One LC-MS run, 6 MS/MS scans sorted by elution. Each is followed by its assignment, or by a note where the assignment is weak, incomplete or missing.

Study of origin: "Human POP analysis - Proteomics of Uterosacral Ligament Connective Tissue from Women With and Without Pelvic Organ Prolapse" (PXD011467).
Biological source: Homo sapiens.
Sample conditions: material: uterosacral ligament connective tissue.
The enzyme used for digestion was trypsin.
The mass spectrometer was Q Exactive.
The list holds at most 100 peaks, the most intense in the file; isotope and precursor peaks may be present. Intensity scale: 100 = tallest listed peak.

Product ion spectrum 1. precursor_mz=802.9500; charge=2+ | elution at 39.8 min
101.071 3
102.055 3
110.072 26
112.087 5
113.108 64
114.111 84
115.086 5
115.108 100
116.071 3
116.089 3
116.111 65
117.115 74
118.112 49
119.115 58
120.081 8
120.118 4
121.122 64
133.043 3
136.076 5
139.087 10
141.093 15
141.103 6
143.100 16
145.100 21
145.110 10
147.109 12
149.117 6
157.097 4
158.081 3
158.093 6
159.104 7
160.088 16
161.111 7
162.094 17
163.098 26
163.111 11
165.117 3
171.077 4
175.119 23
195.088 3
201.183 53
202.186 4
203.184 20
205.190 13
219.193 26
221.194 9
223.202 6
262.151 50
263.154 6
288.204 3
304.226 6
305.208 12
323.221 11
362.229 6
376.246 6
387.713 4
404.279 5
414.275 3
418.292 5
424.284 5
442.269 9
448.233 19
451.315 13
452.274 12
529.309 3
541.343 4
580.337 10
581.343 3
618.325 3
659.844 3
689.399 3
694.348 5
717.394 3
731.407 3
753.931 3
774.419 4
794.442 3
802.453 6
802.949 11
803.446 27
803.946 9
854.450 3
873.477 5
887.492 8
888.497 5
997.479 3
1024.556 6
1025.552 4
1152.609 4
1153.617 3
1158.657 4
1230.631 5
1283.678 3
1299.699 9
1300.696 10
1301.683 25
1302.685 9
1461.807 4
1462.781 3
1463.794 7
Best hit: [iTRAQ8plex]-FQHGVIAAVDSR via the M+1 peak (prob. 0.99)
Formula: C64[13C]7H114N21[15N]O20 | Calculated mass: 1602.8785 Da | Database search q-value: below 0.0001 | Protein: Proteasome subunit beta type-8 (PSMB8, P28062) | Measured neutral mass: 1603.885 Da (M+1 peak) | Order taken from the database: A8-D10
What each peak is:
* 115.108 = reporter
* 114.111 = reporter
* 117.115 = reporter
* 116.111 = reporter
* 113.108 = reporter
* 121.122 = reporter
* 119.115 = reporter
* 262.151 = y2
* 118.112 = reporter
* 110.072 = immonium H
* 175.119 = y1
* 452.274 = b1
* 580.337 = b2
* 887.492 = y9
* 1024.556 = y10
* 263.154 = y2 isotope
* 158.093 = y1-NH3
* 888.497 = y9 isotope
* 112.087 = immonium R-NH3
* 424.284 = a1
* 873.477 = b5
* 1025.552 = y10 isotope
* 120.118 = reporter
* 1152.609 = y11
* 774.419 = b4
* 618.325 = y6
* 731.407 = y7
* 101.071 = immonium Q
* 717.394 = b3
* 689.399 = a3
* 529.309 = b7^2+
* 1153.617 = y11 isotope
* 581.343 = b2 isotope

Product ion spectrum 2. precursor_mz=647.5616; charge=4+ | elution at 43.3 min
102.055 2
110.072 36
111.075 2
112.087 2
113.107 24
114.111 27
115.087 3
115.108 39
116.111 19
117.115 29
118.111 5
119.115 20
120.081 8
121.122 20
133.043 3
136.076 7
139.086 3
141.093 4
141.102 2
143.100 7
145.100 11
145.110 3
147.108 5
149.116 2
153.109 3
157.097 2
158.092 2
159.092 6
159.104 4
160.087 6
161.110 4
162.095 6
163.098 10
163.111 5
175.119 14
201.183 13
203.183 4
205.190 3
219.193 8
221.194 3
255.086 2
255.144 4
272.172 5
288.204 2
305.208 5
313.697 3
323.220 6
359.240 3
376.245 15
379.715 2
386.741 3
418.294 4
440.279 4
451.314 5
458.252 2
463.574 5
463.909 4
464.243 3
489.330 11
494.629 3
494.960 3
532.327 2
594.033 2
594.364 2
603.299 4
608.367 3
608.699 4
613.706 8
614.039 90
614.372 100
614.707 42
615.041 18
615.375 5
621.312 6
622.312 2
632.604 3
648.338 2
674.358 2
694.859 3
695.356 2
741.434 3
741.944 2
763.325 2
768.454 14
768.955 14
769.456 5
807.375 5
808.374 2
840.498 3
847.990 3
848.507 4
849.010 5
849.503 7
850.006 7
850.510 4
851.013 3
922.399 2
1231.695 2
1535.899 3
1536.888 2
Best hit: [iTRAQ8plex]-AIHC[Carbamidomethyl]PRPHDFEN[Deamidated]GEYWPR via the M+1 peak (prob. 0.90)
Formula: C109[13C]7H164N33[15N]O32S | Calculated mass: 2585.2177 Da | Protein: Complement factor B (CFB, P00751) | Measured neutral mass: 2586.217 Da (M+1 peak) | Order taken from the database: C4-D9, F10-E11, G13-E14
What each peak is:
* 115.108 = reporter
* 110.072 = immonium H
* 117.115 = reporter
* 114.111 = reporter
* 113.107 = reporter
* 121.122 = reporter
* 119.115 = reporter
* 116.111 = reporter
* 376.245 = b1
* 175.119 = y1
* 489.330 = b2
* 136.076 = immonium Y
* 159.092 = immonium W
* 621.312 = y4
* 272.172 = y2
* 305.208 = whole tag
* 118.111 = reporter
* 807.375 = y6
* 463.574 = b9^3+
* 255.144 = y2-NH3
* 603.299 = y4-H2O
* 463.909 = b9^3+ isotope
* 694.859 = b9^2+
* 133.043 = immonium C(cam)
* 464.243 = b9^3+ 2nd isotope
* 313.697 = b3^2+
* 102.055 = immonium E
* 922.399 = y7
* 622.312 = y4 isotope
* 808.374 = y6 isotope
* 111.075 = immonium H isotope
* 112.087 = immonium R-NH3
* 695.356 = b9^2+ isotope
* 158.092 = y1-NH3
* 458.252 = y3

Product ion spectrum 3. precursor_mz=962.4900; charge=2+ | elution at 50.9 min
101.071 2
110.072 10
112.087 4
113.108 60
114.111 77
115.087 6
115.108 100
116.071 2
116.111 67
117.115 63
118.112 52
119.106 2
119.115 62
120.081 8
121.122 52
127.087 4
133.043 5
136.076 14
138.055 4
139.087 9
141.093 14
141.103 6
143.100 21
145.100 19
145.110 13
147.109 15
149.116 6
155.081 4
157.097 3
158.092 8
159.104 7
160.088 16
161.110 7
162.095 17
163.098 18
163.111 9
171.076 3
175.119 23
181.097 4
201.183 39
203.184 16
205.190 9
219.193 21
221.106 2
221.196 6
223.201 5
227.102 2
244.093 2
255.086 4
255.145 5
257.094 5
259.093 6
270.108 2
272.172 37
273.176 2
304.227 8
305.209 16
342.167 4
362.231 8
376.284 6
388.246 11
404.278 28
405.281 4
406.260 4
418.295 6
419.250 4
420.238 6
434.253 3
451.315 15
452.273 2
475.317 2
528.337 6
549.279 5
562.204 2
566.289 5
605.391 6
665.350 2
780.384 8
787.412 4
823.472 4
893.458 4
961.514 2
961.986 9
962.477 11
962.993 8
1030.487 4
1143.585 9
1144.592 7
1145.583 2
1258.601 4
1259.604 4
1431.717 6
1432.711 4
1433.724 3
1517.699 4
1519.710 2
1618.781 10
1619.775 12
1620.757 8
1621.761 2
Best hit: [iTRAQ8plex]-TC[Carbamidomethyl]VDINEC[Carbamidomethyl]LLEPR via the M+1 peak (prob. 0.99)
Formula: C73[13C]7H135N22[15N]O27S2 | Calculated mass: 1921.9544 Da | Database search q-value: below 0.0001 | Protein: Fibrillin-1 (FBN1, P35555) | Measured neutral mass: 1922.965 Da (M+1 peak) | Order taken from the database: N6-E7, C8-E11
What each peak is:
* 115.108 = reporter
* 114.111 = reporter
* 116.111 = reporter
* 117.115 = reporter
* 119.115 = reporter
* 113.108 = reporter
* 121.122 = reporter
* 118.112 = reporter
* 272.172 = y2
* 175.119 = y1
* 305.209 = whole tag
* 1143.585 = y9
* 961.986 = parent^2+
* 780.384 = b4
* 158.092 = y1-NH3
* 1144.592 = y9 isotope
* 255.145 = y2-NH3
* 566.289 = b2
* 133.043 = immonium C(cam)
* 406.260 = b1
* 893.458 = b5
* 112.087 = immonium R-NH3
* 1258.601 = y10
* 787.412 = y6
* 1259.604 = y10 isotope
* 1517.699 = y12
* 1030.487 = y8
* 665.350 = b3
* 273.176 = y2 isotope
* 119.106 = reporter

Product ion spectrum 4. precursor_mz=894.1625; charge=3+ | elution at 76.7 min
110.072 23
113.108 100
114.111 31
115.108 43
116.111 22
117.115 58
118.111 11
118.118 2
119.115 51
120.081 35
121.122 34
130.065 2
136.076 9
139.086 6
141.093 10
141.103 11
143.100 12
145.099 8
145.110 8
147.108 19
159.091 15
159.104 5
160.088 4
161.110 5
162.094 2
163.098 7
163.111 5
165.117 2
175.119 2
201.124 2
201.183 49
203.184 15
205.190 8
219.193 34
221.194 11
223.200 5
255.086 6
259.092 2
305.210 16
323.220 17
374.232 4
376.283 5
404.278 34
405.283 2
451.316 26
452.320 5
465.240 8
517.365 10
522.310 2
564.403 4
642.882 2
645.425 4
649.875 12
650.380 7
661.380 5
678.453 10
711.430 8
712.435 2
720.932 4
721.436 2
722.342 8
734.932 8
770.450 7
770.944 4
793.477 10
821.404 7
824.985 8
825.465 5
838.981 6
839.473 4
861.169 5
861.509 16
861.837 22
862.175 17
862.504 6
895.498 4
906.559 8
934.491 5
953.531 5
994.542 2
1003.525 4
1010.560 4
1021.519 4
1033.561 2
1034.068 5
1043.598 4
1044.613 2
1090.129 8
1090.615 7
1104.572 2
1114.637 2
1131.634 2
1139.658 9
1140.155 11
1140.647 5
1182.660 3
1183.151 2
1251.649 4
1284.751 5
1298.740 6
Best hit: unknown
Measured neutral mass: 2679.466 Da

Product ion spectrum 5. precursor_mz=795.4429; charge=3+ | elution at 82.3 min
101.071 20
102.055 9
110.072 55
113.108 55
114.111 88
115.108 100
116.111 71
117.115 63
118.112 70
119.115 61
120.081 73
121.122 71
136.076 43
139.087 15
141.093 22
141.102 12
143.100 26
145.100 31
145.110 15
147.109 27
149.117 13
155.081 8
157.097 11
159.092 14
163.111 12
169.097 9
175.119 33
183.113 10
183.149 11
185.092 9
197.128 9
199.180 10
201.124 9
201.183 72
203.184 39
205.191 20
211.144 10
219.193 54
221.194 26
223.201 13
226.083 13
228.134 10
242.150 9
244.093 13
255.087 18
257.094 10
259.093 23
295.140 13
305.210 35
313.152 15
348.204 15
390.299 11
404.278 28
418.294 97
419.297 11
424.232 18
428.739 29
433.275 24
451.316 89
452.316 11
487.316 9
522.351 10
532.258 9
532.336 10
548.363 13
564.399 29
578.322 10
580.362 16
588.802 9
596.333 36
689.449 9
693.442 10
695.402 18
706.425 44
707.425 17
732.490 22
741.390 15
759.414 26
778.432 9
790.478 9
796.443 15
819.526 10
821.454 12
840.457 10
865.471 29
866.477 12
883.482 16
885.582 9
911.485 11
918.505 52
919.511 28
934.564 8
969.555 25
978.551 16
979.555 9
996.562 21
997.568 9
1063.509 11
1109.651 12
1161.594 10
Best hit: [iTRAQ8plex]-QYVTSLLLNEPDGTFLLR via the M+1 peak (prob. 0.99)
Formula: C102[13C]7H175N26[15N]O32 | Calculated mass: 2382.3102 Da | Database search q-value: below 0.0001 | Protein: Signal transducer and activator of transcription 6 (STAT6, P42226) | Measured neutral mass: 2383.307 Da (M+1 peak) | Order taken from the database: T4-S5, N9-E10, G13-T14, F15-L17
What each peak is:
* 115.108 = reporter
* 114.111 = reporter
* 121.122 = reporter
* 116.111 = reporter
* 118.112 = reporter
* 117.115 = reporter
* 119.115 = reporter
* 113.108 = reporter
* 918.505 = y8
* 706.425 = y6
* 136.076 = immonium Y
* 596.333 = b2
* 175.119 = y1
* 865.471 = b5-H2O
* 919.511 = y8 isotope
* 433.275 = b1
* 996.562 = b6
* 101.071 = immonium Q
* 695.402 = b3
* 707.425 = y6 isotope
* 978.551 = b6-H2O
* 883.482 = b5
* 548.363 = y4
* 1109.651 = b7
* 821.454 = y7
* 866.477 = b5-H2O isotope
* 1161.594 = y10
* 578.322 = b2-H2O
* 102.055 = immonium E
* 778.432 = b4-H2O
* 997.568 = b6 isotope
* 979.555 = b6-H2O isotope

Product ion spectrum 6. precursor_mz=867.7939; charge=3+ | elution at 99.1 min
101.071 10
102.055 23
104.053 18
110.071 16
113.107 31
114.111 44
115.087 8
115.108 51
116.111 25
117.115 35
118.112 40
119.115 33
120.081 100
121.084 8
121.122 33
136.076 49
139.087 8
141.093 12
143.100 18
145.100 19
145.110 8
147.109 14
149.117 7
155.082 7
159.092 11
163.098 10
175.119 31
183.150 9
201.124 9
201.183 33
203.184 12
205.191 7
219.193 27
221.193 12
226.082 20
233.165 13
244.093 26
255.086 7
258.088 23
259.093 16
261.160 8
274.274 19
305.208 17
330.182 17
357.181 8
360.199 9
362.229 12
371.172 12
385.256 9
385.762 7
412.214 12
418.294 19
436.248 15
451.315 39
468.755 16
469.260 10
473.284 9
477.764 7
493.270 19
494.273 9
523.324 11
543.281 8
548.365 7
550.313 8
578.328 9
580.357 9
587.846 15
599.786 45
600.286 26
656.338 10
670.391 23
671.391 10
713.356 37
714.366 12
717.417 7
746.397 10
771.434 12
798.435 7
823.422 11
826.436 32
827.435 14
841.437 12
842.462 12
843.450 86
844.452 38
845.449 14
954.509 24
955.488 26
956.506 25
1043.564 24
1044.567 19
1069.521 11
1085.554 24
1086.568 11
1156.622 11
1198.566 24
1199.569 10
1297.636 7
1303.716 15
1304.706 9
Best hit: [iTRAQ8plex]-GMYGIENEVFLSLPC[Carbamidomethyl]ILNAR via the M+1 peak (prob. 0.99)
Formula: C109[13C]7H186N29[15N]O33S2 | Calculated mass: 2599.3445 Da | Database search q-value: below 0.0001 | Protein: L-lactate dehydrogenase B chain (LDHB, P07195) | Measured neutral mass: 2600.360 Da (M+1 peak) | Order taken from the database: F10-L11, S12-L13, C15-I16, N18-A19
What each peak is:
* 843.450 = y7
* 115.108 = reporter
* 136.076 = immonium Y
* 114.111 = reporter
* 118.112 = reporter
* 844.452 = y7 isotope
* 713.356 = b4
* 117.115 = reporter
* 119.115 = reporter
* 121.122 = reporter
* 826.436 = b5
* 113.107 = reporter
* 175.119 = y1
* 955.488 = b6
* 116.111 = reporter
* 1043.564 = y9
* 1198.566 = b8
* 102.055 = immonium E
* 1044.567 = y9 isotope
* 493.270 = b2
* 104.053 = immonium M
* 1303.716 = y11
* 845.449 = y7 2nd isotope
* 827.435 = b5 isotope
* 371.172 = internal LPC[Carbamidomethyl]
* 362.229 = b1
* 714.366 = b4 isotope
* 1069.521 = b7
* 1199.569 = b8 isotope
* 746.397 = y6
* 656.338 = b3
* 360.199 = y3
* 494.273 = b2 isotope
* 473.284 = y4
* 1297.636 = b9